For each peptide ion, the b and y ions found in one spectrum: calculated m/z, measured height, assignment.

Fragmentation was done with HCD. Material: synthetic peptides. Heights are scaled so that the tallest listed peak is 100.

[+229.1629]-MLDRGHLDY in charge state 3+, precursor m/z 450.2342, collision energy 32
470.255 [100.0%] [b(6)²⁺]
584.311 [35.0%] [b(8)²⁺]
182.081 [15.0%] [y(1)]
297.108 [9.0%] [y(2)]
526.797 [9.0%] [b(7)²⁺]
589.322 [8.0%] [b(3)]
401.726 [7.0%] [b(5)²⁺]
373.215 [5.0%] [b(4)²⁺]
361.211 [3.0%] [b(1)]
802.444 [3.0%] [b(5)]
939.503 [3.0%] [b(6)]
474.295 [2.0%] [b(2)]

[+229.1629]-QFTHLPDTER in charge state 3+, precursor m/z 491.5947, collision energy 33
617.289 [100.0%] [y(5)]
372.206 [54.0%] [b(4)²⁺]
606.345 [48.0%] [b(3)]
405.209 [27.0%] [y(3)]
743.404 [17.0%] [b(4)]
309.148 [15.0%] [y(5)²⁺]
175.119 [14.0%] [y(1)]
505.297 [12.0%] [b(2)]
730.373 [9.0%] [y(6)]
520.236 [8.0%] [y(4)]
428.748 [6.0%] [b(5)²⁺]
120.081 [3.0%] [F immonium]
365.690 [2.0%] [y(6)²⁺]
856.488 [1.0%] [b(5)]
867.432 [1.0%] [y(7)]

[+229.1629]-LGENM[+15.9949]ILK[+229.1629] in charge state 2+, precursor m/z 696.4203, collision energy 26
376.276 [100.0%] [y(1)]
343.254 [93.0%] [b(1)]
489.360 [71.0%] [y(2)]
529.318 [66.0%] [b(3)]
1049.586 [61.0%] [y(7)]
1016.565 [49.0%] [b(7)]
602.444 [36.0%] [y(3)]
863.522 [36.0%] [y(5)]
903.481 [25.0%] [b(6)]
643.361 [24.0%] [b(4)]
790.397 [23.0%] [b(5)]
400.276 [18.0%] [b(2)]
749.479 [9.0%] [y(4)]

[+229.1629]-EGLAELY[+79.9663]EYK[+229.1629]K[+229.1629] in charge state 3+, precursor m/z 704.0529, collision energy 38
376.276 [100.0%] [y(1)]
359.213 [69.0%] [b(1)]
729.398 [62.0%] [b(5)]
448.802 [59.0%] [y(3)²⁺]
529.318 [57.0%] [b(3)]
600.355 [54.0%] [b(4)]
416.234 [47.0%] [b(2)]
691.380 [37.0%] [y(6)²⁺]
876.473 [34.0%] [y(10)²⁺]
791.420 [33.0%] [y(8)²⁺]
842.482 [30.0%] [b(6)]
867.941 [25.0%] [b(10)²⁺]
513.323 [19.0%] [y(4)²⁺]
367.270 [17.0%] [y(2)²⁺]
896.597 [16.0%] [y(3)]
733.534 [14.0%] [y(2)]
634.838 [13.0%] [y(5)²⁺]
1214.554 [11.0%] [b(8)]
1085.512 [9.0%] [b(7)]
755.902 [8.0%] [y(7)²⁺]
1025.640 [7.0%] [y(4)]
847.962 [6.0%] [y(9)²⁺]
1268.669 [6.0%] [y(5)]

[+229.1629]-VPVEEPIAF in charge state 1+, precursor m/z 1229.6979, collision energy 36
329.239 [100.0%] [b(1)]
654.402 [29.0%] [b(4)]
783.445 [16.0%] [b(5)]
525.360 [15.0%] [b(3)]
426.291 [12.0%] [b(2)]
447.260 [9.0%] [y(4)]
880.498 [5.0%] [b(6)]
237.123 [3.0%] [y(2)]
166.086 [2.0%] [y(1)]
993.582 [2.0%] [b(7)]
350.207 [1.0%] [y(3)]
1064.619 [1.0%] [b(8)]

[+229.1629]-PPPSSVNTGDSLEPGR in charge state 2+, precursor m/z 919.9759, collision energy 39
329.193 [100.0%] [y(3)]
658.352 [84.0%] [y(6)]
175.119 [22.0%] [y(1)]
1512.729 [16.0%] [y(15)]
327.223 [13.0%] [b(1)]
1181.600 [11.0%] [b(10)]
695.393 [9.0%] [b(5)]
794.461 [9.0%] [b(6)]
1415.676 [8.0%] [y(14)]
756.868 [7.0%] [y(15)²⁺]
908.504 [7.0%] [b(7)]
608.361 [5.0%] [b(4)]
458.236 [4.0%] [y(4)]
571.320 [4.0%] [y(5)]
830.400 [4.0%] [y(8)]
1045.491 [4.0%] [y(10)]
424.276 [3.0%] [b(2)]
931.448 [3.0%] [y(9)]
1144.559 [3.0%] [y(11)]
1268.632 [3.0%] [b(11)]
1318.623 [3.0%] [y(13)]
1510.759 [3.0%] [b(13)]
232.140 [2.0%] [y(2)]
708.342 [2.0%] [y(14)²⁺]
773.379 [2.0%] [y(7)]
1009.552 [2.0%] [b(8)]
1231.591 [2.0%] [y(12)]
1381.716 [2.0%] [b(12)]
1664.833 [2.0%] [b(15)]
1066.573 [1.0%] [b(9)]

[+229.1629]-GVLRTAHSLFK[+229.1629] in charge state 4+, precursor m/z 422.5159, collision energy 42
523.344 [100.0%] [y(2)]
376.276 [99.0%] [y(1)]
414.269 [76.0%] [b(6)²⁺]
482.798 [43.0%] [b(7)²⁺]
378.750 [34.0%] [b(5)²⁺]
328.226 [25.0%] [b(4)²⁺]
386.260 [25.0%] [b(2)]
287.192 [11.0%] [b(1)]
499.344 [11.0%] [b(3)]
526.314 [10.0%] [b(8)²⁺]
322.201 [8.0%] [b(7)³⁺]
636.428 [8.0%] [y(3)]
827.530 [7.0%] [b(6)]
351.212 [4.0%] [b(8)³⁺]
723.460 [4.0%] [y(4)]
655.445 [2.0%] [b(4)]

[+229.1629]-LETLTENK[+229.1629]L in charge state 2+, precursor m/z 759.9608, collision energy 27
694.414 [100.0%] [b(8)²⁺]
472.297 [61.0%] [b(2)]
343.254 [60.0%] [b(1)]
833.493 [43.0%] [y(5)]
603.403 [41.0%] [y(3)]
686.429 [36.0%] [b(4)]
1047.625 [36.0%] [y(7)]
916.519 [28.0%] [b(6)]
573.345 [26.0%] [b(3)]
1176.667 [26.0%] [y(8)]
732.445 [19.0%] [y(4)]
946.577 [18.0%] [y(6)]
787.476 [17.0%] [b(5)]
489.360 [14.0%] [y(2)]
1030.562 [8.0%] [b(7)]

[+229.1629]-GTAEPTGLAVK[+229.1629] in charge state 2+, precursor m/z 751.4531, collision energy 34
588.319 [100.0%] [b(4)]
914.587 [87.0%] [y(7)]
376.276 [61.0%] [y(1)]
546.381 [30.0%] [y(3)]
459.276 [29.0%] [b(3)]
475.344 [26.0%] [y(2)]
1027.562 [22.0%] [b(9)]
956.525 [21.0%] [b(8)]
388.239 [19.0%] [b(2)]
716.487 [15.0%] [y(5)]
1126.631 [15.0%] [b(10)]
287.192 [14.0%] [b(1)]
843.441 [14.0%] [b(7)]
786.419 [10.0%] [b(6)]
1043.630 [9.0%] [y(8)]
1114.667 [9.0%] [y(9)]
659.465 [7.0%] [y(4)]
685.372 [7.0%] [b(5)]
817.534 [7.0%] [y(6)]
1215.715 [5.0%] [y(10)]

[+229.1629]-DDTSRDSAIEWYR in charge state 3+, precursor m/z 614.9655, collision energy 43
175.119 [100.0%] [y(1)]
460.224 [83.0%] [b(2)]
524.262 [43.0%] [y(3)]
660.317 [43.0%] [b(10)²⁺]
539.254 [35.0%] [b(8)²⁺]
653.304 [28.0%] [y(4)]
345.197 [27.0%] [b(1)]
561.272 [24.0%] [b(3)]
924.457 [20.0%] [y(7)]
595.796 [18.0%] [b(9)²⁺]
338.182 [17.0%] [y(2)]
692.336 [17.0%] [y(11)²⁺]
648.304 [16.0%] [b(4)]
766.388 [15.0%] [y(5)]
503.736 [13.0%] [b(7)²⁺]
837.425 [11.0%] [y(6)]
1039.484 [11.0%] [y(8)]
749.850 [9.0%] [y(12)²⁺]
402.706 [8.0%] [b(5)²⁺]
753.357 [4.0%] [b(11)²⁺]
1006.464 [3.0%] [b(7)]
1319.628 [3.0%] [b(10)]

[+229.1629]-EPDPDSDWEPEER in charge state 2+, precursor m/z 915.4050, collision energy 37
571.292 [100.0%] [b(3)]
359.213 [88.0%] [b(1)]
1259.517 [88.0%] [y(10)]
530.257 [74.0%] [y(4)]
845.379 [73.0%] [y(6)]
1047.438 [44.0%] [y(8)]
304.162 [37.0%] [y(2)]
175.119 [36.0%] [y(1)]
985.431 [27.0%] [b(7)]
1471.597 [16.0%] [y(12)]
783.372 [15.0%] [b(5)]
1300.553 [9.0%] [b(9)]
659.299 [7.0%] [y(5)]
1171.510 [6.0%] [b(8)]
456.266 [5.0%] [b(2)]
960.406 [4.0%] [y(7)]
1162.465 [4.0%] [y(9)]
630.262 [3.0%] [y(10)²⁺]
870.404 [2.0%] [b(6)]
1374.544 [2.0%] [y(11)]
433.204 [1.0%] [y(3)]
1526.648 [1.0%] [b(11)]

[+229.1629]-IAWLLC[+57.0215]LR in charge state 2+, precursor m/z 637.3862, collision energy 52
414.291 [100.0%] [b(2)]
175.119 [79.0%] [y(1)]
343.254 [66.0%] [b(1)]
600.371 [44.0%] [b(3)]
288.203 [16.0%] [y(2)]
713.455 [14.0%] [b(4)]
448.234 [6.0%] [y(3)]
561.318 [4.0%] [y(4)]
674.402 [3.0%] [y(5)]
931.518 [3.0%] [y(7)]
826.539 [2.0%] [b(5)]
860.481 [1.0%] [y(6)]

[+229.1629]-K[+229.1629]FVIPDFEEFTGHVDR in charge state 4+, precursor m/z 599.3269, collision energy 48
417.286 [100.0%] [b(3)²⁺]
579.868 [56.0%] [b(6)²⁺]
473.828 [49.0%] [b(4)²⁺]
175.119 [45.0%] [y(1)]
367.752 [45.0%] [b(2)²⁺]
389.214 [17.0%] [y(3)]
263.640 [14.0%] [y(4)²⁺]
294.218 [14.0%] [b(1)²⁺]
583.295 [13.0%] [y(5)]
290.146 [10.0%] [y(2)]
684.342 [10.0%] [y(6)]
833.565 [8.0%] [b(3)]
587.428 [7.0%] [b(1)]
292.151 [6.0%] [y(5)²⁺]
526.273 [6.0%] [y(4)]
734.497 [6.0%] [b(2)]
831.411 [5.0%] [y(7)]
946.649 [5.0%] [b(4)]
342.675 [3.0%] [y(6)²⁺]
653.402 [3.0%] [b(7)²⁺]
717.924 [3.0%] [b(8)²⁺]
960.453 [2.0%] [y(8)]
1158.729 [2.0%] [b(6)]
416.209 [1.0%] [y(7)²⁺]